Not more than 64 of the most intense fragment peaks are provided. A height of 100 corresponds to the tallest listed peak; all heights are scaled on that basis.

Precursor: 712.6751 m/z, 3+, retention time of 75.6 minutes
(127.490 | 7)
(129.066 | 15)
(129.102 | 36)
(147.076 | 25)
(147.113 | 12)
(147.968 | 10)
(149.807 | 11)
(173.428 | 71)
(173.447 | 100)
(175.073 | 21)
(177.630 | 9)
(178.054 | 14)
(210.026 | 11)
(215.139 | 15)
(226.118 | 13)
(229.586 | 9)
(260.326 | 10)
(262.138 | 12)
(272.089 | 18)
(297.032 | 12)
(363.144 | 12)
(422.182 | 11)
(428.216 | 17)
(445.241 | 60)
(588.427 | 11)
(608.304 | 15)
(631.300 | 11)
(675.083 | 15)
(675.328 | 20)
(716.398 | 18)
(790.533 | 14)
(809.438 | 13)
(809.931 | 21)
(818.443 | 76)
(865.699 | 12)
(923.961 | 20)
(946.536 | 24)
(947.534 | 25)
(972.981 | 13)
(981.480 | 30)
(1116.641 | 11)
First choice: SSDGGDGEGSELVKPLYPSNK (0.90)
Formula: C90H142N24O36
Calculated monoisotopic mass: 2135.0019 Da
Mass error: +0.8 ppm
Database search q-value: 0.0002
Protein: Serine/threonine-protein kinase Nek4 (Nek4, Q9Z1J2)
Protein positions: 429-449
Stretches of unproven order: G4-E8, G9-V13, P15-L16, P18-N20
Annotation: 147.113: y1 +K, 445.241: y4 +PSN, 608.304: y5 +Y, 818.443: y7 +PL, 946.536: y8 +K, 716.398: y13++, 923.961: y18++, 981.480: y19++ +D, 175.073: b2 +SS, 129.102: y1-H2O, 428.216: y4-NH3, 272.089: b3-H2O, 147.076: a2, 947.534: y8 isotope

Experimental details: The sample comes from Mus musculus. The sample: material: testis lysate; treatment: SLX/SLXL1 antibody immunoprecipitation. Protease for the digest: trypsin. Fragmentation was carried out by HCD.